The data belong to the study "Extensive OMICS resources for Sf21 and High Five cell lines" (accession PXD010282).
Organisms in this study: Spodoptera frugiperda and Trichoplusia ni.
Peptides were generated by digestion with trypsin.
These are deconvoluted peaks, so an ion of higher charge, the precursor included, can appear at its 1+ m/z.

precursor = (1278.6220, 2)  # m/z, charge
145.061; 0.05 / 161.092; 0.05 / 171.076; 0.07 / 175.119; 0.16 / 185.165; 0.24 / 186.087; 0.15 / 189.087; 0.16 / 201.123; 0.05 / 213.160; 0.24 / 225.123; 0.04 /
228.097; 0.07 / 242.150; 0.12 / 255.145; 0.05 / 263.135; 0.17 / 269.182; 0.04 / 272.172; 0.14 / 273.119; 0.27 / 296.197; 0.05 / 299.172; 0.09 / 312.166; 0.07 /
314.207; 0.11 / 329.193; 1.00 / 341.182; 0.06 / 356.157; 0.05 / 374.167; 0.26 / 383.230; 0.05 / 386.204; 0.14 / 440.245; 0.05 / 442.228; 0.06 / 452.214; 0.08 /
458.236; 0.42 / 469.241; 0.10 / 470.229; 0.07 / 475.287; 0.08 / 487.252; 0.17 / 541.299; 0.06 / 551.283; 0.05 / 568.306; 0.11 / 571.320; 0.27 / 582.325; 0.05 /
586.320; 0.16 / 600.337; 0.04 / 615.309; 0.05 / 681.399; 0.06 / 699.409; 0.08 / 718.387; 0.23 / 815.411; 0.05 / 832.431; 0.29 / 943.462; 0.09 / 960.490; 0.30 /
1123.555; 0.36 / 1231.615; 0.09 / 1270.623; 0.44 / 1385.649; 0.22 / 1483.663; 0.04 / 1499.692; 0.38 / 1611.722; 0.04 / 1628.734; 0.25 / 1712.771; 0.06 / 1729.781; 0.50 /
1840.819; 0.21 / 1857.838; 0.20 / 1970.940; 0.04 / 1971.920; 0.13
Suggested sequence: LVTSGQLQTENDFYQNFIEGPR, 0.99
PTMs: none; Molecular formula: C113H170N30O38; Calculated mass: 2555.2292 Da; Precursor error: +0.1 ppm; Bonds covered: 18 of 21; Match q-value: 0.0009; Precursor neutral mass: 2555.229 Da
Marked peaks:
internal-SG 145.061
internal-TS-CO 161.092
internal-TS-H2O 171.076
y1 175.119
a2 185.165
internal-GQ 186.087
internal-TS 189.087
internal-VT 201.123
b2 213.160
internal-QL 242.150
y2-NH3 255.145
y2 272.172
internal-SGQ 273.119
b3-H2O 296.197
internal-GQL 299.172
y3-NH3 312.166
b3 314.207
y3 329.193
internal-TSGQ 374.167
b4-H2O 383.230
internal-SGQL 386.204
y4 458.236
b6-H2O 568.306
y5 571.320
b6 586.320
b7-H2O 681.399
b7 699.409
y6 718.387
y7-NH3 815.411
y7 832.431
y8-NH3 943.462
y8 960.490
y9 1123.555
y10 1270.623
y11 1385.649
y12 1499.692
y13-NH3 1611.722
y13 1628.734
y14 1729.781
y15-NH3 1840.819
y15 1857.838
y16 1970.940